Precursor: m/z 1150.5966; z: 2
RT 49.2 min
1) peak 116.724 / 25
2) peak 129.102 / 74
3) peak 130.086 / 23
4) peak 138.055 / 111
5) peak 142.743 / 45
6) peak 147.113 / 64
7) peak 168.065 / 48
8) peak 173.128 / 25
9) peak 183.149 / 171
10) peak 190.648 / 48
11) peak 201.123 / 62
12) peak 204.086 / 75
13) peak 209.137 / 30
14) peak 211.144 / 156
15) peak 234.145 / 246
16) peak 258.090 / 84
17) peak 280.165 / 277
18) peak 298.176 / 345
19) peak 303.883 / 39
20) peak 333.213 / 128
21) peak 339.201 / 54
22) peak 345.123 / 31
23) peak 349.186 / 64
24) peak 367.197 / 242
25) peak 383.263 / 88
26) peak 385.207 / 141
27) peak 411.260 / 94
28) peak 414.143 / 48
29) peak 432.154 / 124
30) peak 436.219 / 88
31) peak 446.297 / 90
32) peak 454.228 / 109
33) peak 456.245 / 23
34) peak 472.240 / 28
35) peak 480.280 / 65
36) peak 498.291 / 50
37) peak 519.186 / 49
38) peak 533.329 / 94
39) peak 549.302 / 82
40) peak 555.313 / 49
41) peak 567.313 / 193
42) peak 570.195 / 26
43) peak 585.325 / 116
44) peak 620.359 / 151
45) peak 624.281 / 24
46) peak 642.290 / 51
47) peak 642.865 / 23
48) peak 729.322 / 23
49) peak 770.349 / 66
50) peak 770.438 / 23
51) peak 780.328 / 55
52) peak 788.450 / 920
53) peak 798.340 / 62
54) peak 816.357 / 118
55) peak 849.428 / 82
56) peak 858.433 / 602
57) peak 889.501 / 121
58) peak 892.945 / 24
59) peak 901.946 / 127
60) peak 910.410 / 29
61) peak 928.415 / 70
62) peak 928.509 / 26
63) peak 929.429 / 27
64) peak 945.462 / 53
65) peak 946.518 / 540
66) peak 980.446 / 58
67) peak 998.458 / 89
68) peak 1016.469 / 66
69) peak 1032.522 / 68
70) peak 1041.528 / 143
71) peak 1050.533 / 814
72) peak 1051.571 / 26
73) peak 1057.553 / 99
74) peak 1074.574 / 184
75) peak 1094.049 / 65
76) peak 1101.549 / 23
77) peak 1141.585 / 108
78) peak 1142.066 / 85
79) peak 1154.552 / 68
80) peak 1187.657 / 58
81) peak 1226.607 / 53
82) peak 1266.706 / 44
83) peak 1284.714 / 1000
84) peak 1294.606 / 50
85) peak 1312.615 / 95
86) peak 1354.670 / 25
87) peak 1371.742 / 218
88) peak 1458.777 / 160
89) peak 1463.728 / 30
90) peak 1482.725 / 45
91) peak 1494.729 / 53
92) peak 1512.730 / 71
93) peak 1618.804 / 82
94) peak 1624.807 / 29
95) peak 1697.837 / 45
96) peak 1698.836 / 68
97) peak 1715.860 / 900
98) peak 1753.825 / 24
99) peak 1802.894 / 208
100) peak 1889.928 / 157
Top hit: ISPLSSPC[+57.0215]SSPLQGTPASSLVSK
How sure: 0.99
Other candidates: none close
Calculated mass: 2299.1730 Da | Error: +2.5 ppm | Explained intensity: 82% | Bonds covered: 21 of 22 | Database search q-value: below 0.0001 | Organism: Homo sapiens | Observed mass: 2299.179 Da | Stretches of unproven order: P16-A17
Peak assignments: 129.10 -> y1-H2O, 130.09 -> y1-NH3, 147.11 -> y1, 173.13 -> a2, 183.15 -> int(PL-CO), 201.12 -> b2, 211.14 -> int(PL), 234.15 -> y2, 258.09 -> int(PC[+57.0215]), 280.17 -> b3-H2O, 298.18 -> b3, 333.21 -> y3, 339.20 -> int(PLQ), 345.12 -> int(SPC[+57.0215]), 383.26 -> a4, 385.21 -> int(SPLS), 411.26 -> b4, 432.15 -> int(SSPC[+57.0215]), 446.30 -> y4, 456.25 -> int(PASSL), 480.28 -> b5-H2O, 498.29 -> b5, 533.33 -> y5, 555.31 -> int(PASSLV), 567.31 -> b6-H2O, 585.33 -> b6, 620.36 -> y6, 642.29 -> int(PLSSPC[+57.0215]), 642.87 -> y13^2, 770.44 -> y8-H2O, 788.45 -> y8, 849.43 -> y17-H2O^2, 858.43 -> y17^2, 889.50 -> y9, 892.95 -> y18-H2O^2, 901.95 -> y18^2, 928.51 -> y10-H2O, 929.43 -> b9, 945.46 -> y19^2, 946.52 -> y10, 998.46 -> b10-H2O, 1016.47 -> b10, 1041.53 -> y21-H2O^2, 1050.53 -> y21^2, 1057.55 -> y11-NH3, 1074.57 -> y11, 1094.05 -> y22^2, 1141.59 -> p-H2O^2, 1187.66 -> y12, 1226.61 -> b12, 1266.71 -> y13-H2O, 1284.71 -> y13, 1354.67 -> b13, 1371.74 -> y14, 1458.78 -> y15, 1494.73 -> b15-H2O, 1512.73 -> b15, 1618.80 -> y16, 1697.84 -> y17-H2O, 1698.84 -> y17-NH3, 1715.86 -> y17, 1802.89 -> y18, 1889.93 -> y19

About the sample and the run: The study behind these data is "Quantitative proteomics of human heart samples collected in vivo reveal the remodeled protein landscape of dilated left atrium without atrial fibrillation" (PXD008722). The sample is from Homo sapiens. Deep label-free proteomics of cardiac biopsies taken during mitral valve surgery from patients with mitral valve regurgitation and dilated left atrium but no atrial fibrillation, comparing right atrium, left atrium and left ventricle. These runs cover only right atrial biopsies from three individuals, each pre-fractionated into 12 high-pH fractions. Experimental condition: material: right atrium biopsy; clinical group: mitral valve regurgitation; fraction: 5. Digestion was done with trypsin. Spectra from Q Exactive, fragmentation method HCD.